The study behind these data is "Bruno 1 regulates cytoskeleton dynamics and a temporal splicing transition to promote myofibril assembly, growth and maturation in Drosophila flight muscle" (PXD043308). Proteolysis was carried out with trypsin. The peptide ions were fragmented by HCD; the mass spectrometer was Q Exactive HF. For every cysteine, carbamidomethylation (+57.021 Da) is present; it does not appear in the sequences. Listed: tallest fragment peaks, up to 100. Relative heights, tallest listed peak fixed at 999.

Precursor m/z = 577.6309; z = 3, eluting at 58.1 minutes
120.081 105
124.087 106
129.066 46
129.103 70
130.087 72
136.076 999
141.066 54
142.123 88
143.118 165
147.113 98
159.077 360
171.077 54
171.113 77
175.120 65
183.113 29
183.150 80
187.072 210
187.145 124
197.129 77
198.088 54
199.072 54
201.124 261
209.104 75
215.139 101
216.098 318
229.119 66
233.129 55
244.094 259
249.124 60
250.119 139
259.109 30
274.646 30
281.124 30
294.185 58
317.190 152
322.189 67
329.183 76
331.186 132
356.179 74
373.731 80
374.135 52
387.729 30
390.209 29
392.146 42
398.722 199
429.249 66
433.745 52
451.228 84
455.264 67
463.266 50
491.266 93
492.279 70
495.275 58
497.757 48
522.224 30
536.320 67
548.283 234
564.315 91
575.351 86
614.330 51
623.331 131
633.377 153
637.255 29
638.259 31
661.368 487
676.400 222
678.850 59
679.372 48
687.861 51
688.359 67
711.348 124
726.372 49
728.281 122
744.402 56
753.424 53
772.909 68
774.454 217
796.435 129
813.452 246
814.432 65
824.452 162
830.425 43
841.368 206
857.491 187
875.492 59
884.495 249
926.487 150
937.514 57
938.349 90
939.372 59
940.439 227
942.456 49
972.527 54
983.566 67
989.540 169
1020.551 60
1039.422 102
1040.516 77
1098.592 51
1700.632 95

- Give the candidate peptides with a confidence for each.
  DAGLEFDVAHTSVLTR, 0.99

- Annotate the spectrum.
    120.081 F immonium
  159.077 a2
  175.120 y1
  187.072 b2
  216.098 a3
  244.094 b3
  374.135 internal EFD-H2O
  392.146 internal EFD
  398.722 y7-NH3^2+
  433.745 y8-H2O^2+
  492.279 y9^2+
  575.351 y5
  614.330 y11-H2O^2+
  623.331 y11^2+
  676.400 y6
  678.850 y12-H2O^2+
  687.861 y12^2+
  688.359 y12^2+ isotope
  744.402 y13^2+
  772.909 y14^2+
  796.435 y7-NH3
  813.452 y7
  884.495 y8
  983.566 y9
  1098.592 y10